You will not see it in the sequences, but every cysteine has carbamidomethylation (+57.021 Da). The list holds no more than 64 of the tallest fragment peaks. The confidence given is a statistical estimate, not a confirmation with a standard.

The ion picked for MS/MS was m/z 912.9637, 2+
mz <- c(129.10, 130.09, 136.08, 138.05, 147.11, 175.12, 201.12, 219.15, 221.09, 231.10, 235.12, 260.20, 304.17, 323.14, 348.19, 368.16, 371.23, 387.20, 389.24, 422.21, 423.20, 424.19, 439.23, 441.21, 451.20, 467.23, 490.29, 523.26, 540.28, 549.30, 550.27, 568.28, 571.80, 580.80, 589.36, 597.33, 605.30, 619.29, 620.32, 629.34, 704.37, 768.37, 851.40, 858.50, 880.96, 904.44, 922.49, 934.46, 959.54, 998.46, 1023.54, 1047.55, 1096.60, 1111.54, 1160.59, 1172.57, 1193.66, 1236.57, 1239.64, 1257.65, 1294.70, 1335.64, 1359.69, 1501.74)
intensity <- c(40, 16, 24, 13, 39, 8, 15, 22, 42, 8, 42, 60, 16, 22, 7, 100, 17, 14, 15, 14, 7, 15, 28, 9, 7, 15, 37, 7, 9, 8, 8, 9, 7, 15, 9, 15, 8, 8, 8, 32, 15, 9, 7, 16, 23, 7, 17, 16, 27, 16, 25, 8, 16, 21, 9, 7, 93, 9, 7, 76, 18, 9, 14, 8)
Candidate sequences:
#1 YGFVTPHTSM(+15.99)VVTELK (prob. 99%)
Modified residues: oxidation on M10 | Explained intensity: 78% | Backbone bonds with an ion: 12 of 15 | Measured neutral mass: 1823.913 Da
Explained peaks: y_1 (147.11), y_2 (260.20), y_3 (389.24), y_4 (490.29), y_5 (589.36), y_8 (922.49), y_9 (1023.54), y_10 (1160.59), y_10 2+ (580.80), y_11 (1257.65), y_11 2+ (629.34), b_2 (221.09), b_3 (368.16), b_4 (467.23), b_5 (568.28), b_11 (1236.57), b_12 (1335.64), y_1-H2O (129.10), y_1-NH3 (130.09), y_3-H2O (371.23), y_9-CH4SO (959.54), y_10-CH4SO (1096.60), y_10-H2O 2+ (571.80), y_11-CH4SO (1193.66), y_11-H2O (1239.64), y_11-CH4SO 2+ (597.33), y_11-H2O 2+ (620.32), y_12-CH4SO (1294.70), b_5-H2O (550.27), b_11-CH4SO (1172.57), b_14-CH4SO (1501.74), a_4 (439.23), a_5 (540.28), parent-CH4SO 2+ (880.96), parent-NH3 2+ (904.44), int VT (201.12), int TE (231.10), int PH (235.12), int GFV (304.17), int FVT (348.19), int PHTS (423.20), imm Y (136.08)

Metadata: The sample was sourced from Dreissena polymorpha. Protein digestion was performed with trypsin. The instrument was Q Exactive HF.